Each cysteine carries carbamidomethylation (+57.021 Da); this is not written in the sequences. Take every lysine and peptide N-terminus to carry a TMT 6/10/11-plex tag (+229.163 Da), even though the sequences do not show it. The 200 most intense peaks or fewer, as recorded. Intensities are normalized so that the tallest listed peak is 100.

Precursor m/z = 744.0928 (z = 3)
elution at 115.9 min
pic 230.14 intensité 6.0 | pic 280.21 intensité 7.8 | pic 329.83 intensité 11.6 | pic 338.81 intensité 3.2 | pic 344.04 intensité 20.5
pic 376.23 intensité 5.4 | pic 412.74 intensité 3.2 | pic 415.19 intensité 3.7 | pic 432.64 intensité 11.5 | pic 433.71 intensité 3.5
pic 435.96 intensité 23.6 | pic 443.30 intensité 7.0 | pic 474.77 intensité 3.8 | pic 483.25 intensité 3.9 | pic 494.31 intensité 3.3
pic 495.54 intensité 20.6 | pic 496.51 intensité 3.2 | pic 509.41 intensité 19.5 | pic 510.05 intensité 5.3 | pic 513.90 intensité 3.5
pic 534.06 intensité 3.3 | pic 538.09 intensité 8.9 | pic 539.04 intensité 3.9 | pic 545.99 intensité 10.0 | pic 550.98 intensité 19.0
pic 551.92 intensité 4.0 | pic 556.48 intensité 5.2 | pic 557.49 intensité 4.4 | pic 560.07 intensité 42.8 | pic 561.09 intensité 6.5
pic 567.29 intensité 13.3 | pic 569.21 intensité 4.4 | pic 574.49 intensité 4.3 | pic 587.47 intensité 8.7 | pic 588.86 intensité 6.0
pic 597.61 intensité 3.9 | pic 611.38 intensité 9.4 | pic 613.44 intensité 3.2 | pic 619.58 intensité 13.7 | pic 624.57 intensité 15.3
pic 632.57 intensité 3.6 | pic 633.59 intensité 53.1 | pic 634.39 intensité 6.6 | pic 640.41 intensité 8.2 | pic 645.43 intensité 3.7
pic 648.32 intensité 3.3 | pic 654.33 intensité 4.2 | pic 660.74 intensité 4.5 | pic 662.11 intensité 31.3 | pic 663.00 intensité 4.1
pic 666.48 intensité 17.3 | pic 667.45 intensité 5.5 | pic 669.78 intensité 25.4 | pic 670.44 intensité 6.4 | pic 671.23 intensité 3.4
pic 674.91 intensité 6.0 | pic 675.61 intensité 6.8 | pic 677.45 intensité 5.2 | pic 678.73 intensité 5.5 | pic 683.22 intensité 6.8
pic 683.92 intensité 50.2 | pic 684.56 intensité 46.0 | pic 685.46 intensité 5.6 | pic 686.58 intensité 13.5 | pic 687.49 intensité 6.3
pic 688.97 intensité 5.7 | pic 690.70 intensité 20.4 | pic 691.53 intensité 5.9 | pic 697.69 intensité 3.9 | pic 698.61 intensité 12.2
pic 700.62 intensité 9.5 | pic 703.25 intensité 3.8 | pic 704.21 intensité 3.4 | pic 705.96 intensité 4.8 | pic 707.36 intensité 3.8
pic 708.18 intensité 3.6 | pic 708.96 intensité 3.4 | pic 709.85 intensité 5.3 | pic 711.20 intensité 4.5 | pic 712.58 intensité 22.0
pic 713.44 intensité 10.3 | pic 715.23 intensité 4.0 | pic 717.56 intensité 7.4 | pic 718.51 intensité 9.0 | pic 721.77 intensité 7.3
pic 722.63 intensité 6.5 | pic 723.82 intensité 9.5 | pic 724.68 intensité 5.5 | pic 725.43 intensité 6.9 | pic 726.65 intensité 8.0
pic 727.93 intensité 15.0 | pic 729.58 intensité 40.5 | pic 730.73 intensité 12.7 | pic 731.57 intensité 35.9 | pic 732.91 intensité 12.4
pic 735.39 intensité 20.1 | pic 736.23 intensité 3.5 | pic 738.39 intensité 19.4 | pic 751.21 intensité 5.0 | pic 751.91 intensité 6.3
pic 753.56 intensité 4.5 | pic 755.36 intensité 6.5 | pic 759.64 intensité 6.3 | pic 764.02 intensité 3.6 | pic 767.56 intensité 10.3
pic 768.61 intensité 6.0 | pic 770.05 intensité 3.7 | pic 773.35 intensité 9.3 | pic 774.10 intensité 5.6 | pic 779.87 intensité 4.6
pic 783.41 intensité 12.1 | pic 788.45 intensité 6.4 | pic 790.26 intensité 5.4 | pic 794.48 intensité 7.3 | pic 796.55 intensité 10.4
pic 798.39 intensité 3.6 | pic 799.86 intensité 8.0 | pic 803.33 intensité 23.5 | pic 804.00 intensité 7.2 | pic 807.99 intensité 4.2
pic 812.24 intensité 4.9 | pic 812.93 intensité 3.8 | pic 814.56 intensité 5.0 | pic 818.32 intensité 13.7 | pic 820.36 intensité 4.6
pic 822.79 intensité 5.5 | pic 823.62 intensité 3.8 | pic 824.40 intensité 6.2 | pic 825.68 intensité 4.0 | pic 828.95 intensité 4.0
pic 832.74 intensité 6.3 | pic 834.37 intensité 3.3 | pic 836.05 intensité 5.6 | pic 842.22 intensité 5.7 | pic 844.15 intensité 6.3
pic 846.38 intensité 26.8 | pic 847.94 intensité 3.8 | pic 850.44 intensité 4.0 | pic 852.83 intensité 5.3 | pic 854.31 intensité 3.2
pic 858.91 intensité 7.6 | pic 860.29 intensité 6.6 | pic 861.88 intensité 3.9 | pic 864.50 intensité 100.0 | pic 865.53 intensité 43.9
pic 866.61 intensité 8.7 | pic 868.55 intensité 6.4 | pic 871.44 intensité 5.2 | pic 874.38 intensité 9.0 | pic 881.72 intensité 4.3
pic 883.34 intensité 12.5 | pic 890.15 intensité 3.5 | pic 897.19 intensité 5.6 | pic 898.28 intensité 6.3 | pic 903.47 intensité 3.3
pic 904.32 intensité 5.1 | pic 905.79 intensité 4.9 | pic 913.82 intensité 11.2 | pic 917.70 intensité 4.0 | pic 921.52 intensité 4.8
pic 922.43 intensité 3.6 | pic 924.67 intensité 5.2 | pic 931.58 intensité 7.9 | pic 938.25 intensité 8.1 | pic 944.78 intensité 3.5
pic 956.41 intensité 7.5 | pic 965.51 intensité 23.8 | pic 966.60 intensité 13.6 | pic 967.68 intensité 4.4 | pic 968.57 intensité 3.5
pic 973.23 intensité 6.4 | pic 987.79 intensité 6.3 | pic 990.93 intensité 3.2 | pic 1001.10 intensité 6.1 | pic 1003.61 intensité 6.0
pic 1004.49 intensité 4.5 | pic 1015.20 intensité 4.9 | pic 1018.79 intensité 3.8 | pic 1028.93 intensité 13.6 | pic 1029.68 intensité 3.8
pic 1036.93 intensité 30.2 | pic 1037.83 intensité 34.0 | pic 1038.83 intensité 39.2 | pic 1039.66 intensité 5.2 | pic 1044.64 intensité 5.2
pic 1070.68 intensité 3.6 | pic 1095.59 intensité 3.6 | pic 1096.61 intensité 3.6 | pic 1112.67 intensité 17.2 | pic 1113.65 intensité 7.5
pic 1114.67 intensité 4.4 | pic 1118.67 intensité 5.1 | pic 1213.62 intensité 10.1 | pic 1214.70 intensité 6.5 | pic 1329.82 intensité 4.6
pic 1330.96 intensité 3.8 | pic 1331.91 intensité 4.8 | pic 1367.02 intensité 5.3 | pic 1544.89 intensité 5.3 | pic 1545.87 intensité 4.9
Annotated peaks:
  567.29 y_4
  666.48 y_5 +V
  767.56 y_6 +T
  864.50 y_7 +P
  432.64 y_7++
  965.51 y_8 +T
  1112.67 y_9 +F
  1213.62 y_10 +T
  773.35 y_13++ +PSF
  587.47 b_1 +K
  686.58 b_2 +V
  344.04 b_2++
  435.96 b_4++ +PS
  509.41 b_5++ +F
  1118.67 b_6 +T
  560.07 b_6++
  633.59 b_7++ +F
  683.92 b_8++ +T
  732.91 b_9++ +P
  883.34 b_12++ +TVT
  1028.93 b_14++ +YQ
  624.57 b_7-H2O++
  783.41 b_3 or b_10++
  738.39 p-H2O+++
  667.45 y_5 M+1
  687.49 b_2 M+1
  768.61 y_6 M+1
  865.53 y_7 M+1
  966.60 y_8 M+1
  1113.65 y_9 M+1
  1214.70 y_10 M+1
Best candidate: KVPSFTFTPTVTYQR, very high
Modified residues: only the fixed ones
Monoisotopic mass: 2229.2563 Da
Precursor error: +0.1 ppm
Intensity explained: 32%
From protein: Roundabout homolog 1 (ROBO1, Q9Y6N7)
Location: 937-951
Organism: Homo sapiens
Neutral mass: 2229.257 Da
Order not fixed by the main ion series: P3-S4, Y13-Q14

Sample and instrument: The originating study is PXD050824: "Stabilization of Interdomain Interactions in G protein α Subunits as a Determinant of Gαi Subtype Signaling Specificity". This one is from Homo sapiens. Digestion: trypsin. Spectra were recorded on Orbitrap Fusion using CID fragmentation. Expect fragment mass errors of up to 0.5 m/z.